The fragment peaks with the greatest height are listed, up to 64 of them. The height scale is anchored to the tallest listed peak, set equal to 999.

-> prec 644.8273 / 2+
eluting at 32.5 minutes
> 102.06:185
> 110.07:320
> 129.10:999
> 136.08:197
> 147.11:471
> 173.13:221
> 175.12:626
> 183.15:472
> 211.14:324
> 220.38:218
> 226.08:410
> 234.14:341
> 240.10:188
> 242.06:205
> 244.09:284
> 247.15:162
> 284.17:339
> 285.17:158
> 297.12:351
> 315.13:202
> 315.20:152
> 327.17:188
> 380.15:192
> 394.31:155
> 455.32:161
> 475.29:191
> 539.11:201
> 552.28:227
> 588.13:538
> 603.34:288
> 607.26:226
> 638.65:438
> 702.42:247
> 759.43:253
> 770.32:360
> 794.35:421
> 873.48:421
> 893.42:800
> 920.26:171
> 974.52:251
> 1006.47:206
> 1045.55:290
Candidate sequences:
* ENATNGVQQLSK, probability 99%
Mods: none
Chemical formula: C52H89N17O21
Theoretical neutral mass: 1287.6419 Da
Precursor error: -1.4 ppm
Explained intensity: 40%
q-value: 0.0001
Measured neutral mass: 1287.640 Da
Order taken from the database: E1-N2, Q9-L10
Annotated peaks: 147.11 y1; 234.14 y2; 475.29 y4; 603.34 y5; 702.42 y6; 759.43 y7; 873.48 y8; 974.52 y9; 1045.55 y10; 244.09 b2; 315.13 b3; 129.10 y1-18; 226.08 b2-18; 297.12 b3-18; 102.06 a1

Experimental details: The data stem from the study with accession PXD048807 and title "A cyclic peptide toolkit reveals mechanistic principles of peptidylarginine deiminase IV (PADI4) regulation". The sample material stems from Mus musculus. Conditions of this sample: strain: E14 mouse embryonic stem cells; material: cell lysate; genotype: stable expression of human PADI4; extract: cyclic peptide pull-down. Protease: trypsin. Recorded with HCD fragmentation (instrument: Q Exactive).